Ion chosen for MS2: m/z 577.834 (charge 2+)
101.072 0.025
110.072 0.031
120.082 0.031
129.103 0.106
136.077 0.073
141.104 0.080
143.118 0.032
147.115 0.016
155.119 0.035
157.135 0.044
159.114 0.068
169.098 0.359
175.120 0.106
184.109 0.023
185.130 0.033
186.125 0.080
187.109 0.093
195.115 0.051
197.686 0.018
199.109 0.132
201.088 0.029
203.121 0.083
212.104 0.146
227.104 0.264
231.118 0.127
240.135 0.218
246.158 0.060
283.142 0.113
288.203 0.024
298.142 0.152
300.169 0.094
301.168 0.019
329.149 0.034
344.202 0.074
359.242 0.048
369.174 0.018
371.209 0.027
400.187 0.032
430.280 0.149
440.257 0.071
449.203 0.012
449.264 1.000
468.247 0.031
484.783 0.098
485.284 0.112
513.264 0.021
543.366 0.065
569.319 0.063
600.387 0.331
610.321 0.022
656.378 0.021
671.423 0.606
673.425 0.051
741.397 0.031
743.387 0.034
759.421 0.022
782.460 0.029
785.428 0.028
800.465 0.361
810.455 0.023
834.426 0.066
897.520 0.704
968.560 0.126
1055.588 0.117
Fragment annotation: 175.120 y1 | 288.203 y2 | 359.242 y3 | 430.280 y4 | 543.366 y5 | 600.387 y6 | 671.423 y7 | 800.465 y8 | 897.520 y9 | 449.264 y9 2+ | 968.560 y10 | 484.783 y10 2+ | 1055.588 y11 | 187.109 b2 | 782.460 y8-H2O | 440.257 y9-H2O 2+ | 169.098 b2-H2O | 240.135 b3-H2O | 159.114 a2 | 569.319 parent-NH3 2+ | 157.135 int. LA-CO | 185.130 int. LA | 199.109 int. PE-CO | 201.088 int. EA | 227.104 int. PE | 298.142 int. APE | 468.247 int. PEAGL | 485.284 y10 2+ M+1
Proposed sequence: VSAPEAGLAALR
Match confidence: 0.99
Modified residues: none
Chemical formula: C50H87N15O16
Calculated mass: 1153.6455 Da
Intensity explained: 76%
Backbone bonds with an ion: 11 of 11
Protein match: Replication-associated recombination protein A (C3Y92_08330, A0A4P6HJG1)
Position in protein: 73-84

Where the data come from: Recorded for this sample: material: cells; genotype: wild type; treatment: electron donor: ethanol; dose: 20 mM; medium: sulfate basal medium with cobalt and vitamin B12; time: mid-exponential phase. Peptides were generated by digestion with trypsin. Acquisition: HCD on Orbitrap Exploris 480.